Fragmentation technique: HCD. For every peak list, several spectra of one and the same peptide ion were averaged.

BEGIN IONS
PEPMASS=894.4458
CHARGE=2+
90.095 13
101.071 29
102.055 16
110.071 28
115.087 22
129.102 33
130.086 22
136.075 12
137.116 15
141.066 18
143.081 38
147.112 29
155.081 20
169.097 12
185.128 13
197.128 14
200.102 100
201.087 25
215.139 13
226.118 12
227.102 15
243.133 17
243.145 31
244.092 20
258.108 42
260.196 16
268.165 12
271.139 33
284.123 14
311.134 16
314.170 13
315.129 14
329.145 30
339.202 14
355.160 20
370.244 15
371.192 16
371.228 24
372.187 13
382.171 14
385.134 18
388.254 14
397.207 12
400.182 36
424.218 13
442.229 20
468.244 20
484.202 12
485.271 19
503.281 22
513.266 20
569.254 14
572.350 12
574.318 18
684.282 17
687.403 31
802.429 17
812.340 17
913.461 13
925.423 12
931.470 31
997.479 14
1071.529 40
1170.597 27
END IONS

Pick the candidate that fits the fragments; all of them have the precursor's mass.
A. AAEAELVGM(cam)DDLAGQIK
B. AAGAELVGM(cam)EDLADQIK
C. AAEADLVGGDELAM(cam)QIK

(B)
b and y ions matched: 4 for A, 13 for B and 4 for C.

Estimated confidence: secure
Matched peaks:
immonium Q 101.071
immonium E 102.055
a2 115.087
y1-H2O 129.102
y1-NH3 130.086
b2 143.081
y1 147.112
b3 200.102
a4 243.145
GAE internal 258.108
y2 260.196
b4 271.139
AEL internal 314.170
ADQ internal 315.129
AGAE internal 329.145
y3-H2O 370.244
GAEL internal 371.192
y3-NH3 371.228
a5 372.187
b5-H2O 382.171
y3 388.254
b5 400.182
y4-H2O 485.271
y4 503.281
b6 513.266
y5 574.318
y6 687.403
y7 802.429
y8-H2O 913.461
y8 931.470